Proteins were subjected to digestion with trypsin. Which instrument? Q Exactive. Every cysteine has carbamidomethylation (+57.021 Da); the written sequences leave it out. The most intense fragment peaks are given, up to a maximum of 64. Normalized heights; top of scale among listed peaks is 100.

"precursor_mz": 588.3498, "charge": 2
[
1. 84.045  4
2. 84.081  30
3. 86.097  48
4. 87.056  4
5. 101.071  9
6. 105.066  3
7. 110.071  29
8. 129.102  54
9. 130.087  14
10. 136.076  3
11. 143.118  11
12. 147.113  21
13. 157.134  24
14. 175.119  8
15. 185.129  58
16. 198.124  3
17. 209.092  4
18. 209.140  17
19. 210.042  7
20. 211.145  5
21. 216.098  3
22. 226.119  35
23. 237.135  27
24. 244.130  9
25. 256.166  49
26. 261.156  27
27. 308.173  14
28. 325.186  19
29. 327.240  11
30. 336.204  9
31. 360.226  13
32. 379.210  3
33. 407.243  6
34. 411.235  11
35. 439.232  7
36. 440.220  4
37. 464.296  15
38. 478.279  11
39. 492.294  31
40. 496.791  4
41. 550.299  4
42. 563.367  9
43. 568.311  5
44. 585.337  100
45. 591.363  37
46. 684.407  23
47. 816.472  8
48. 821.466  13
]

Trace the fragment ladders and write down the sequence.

From precursor m/z 588.3498 and charge 2+, the neutral mass comes to 1174.685 Da.

In the y series, reading runs from the C-terminus and begins at water plus a proton (19.018):
y1 147.113: +128.095 = K
y2 261.156: +114.043 = N
y3 360.226: +99.070 = V
y5 585.337: +225.111 = a gap that may be P + Q (this step gives no order)
y6 684.407: +99.070 = V
y7 821.466: +137.059 = H
Final y -> MH+: 354.23 = a gap, left open

Take a proton (1.007) as the start and read the b series from the N-terminus:
b2 185.129: +184.122 = a gap that may be A + L/I (this step gives no order)
b3 256.166: +71.037 = A
b5 492.294: +236.128 = a gap that may be H + V (this step gives no order)
b6 591.363: +99.069 = V
b8 816.472: +225.109 = a gap that may be P + Q (this step gives no order)
What remains between the final b ion and the whole peptide (MH+, less water)? 341.21 = a gap, left open

b 256.166 plus y 821.466 differs from the neutral mass plus two protons by 99.07 = V

What the steps support is [184.122]AVHV[225.109]VNK; they leave the rest open.

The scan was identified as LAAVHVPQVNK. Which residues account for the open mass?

Gap 184.122 -> LA (184.121)
Gap 225.109 -> PQ (225.111)
Its calculated mass is 1174.682 Da, and the precursor gives 1174.685.

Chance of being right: 99%
Peak identities: y1 at 147.113; y2 at 261.156; y3 at 360.226; y5 at 585.337; y6 at 684.407; y7 at 821.466; y7++ at 411.235; b2 at 185.129; b3 at 256.166; b5 at 492.294; b6 at 591.363; b8 at 816.472; y1-H2O at 129.102; y1-NH3 at 130.087; y2-NH3 at 244.130; y5-NH3 at 568.311; a2 at 157.134; a5 at 464.296; a6 at 563.367; PQ-CO internal at 198.124; VH-CO internal at 209.140; PQ internal at 226.119; VH internal at 237.135; AVH internal at 308.173; VPQ internal at 325.186; VHV internal at 336.204; AAVH internal at 379.210; AVHV internal at 407.243; PQVN internal at 439.232; immonium Q-NH3 at 84.045; immonium K-NH3 at 84.081; immonium L/I at 86.097; immonium N at 87.056; immonium Q at 101.071; immonium H at 110.071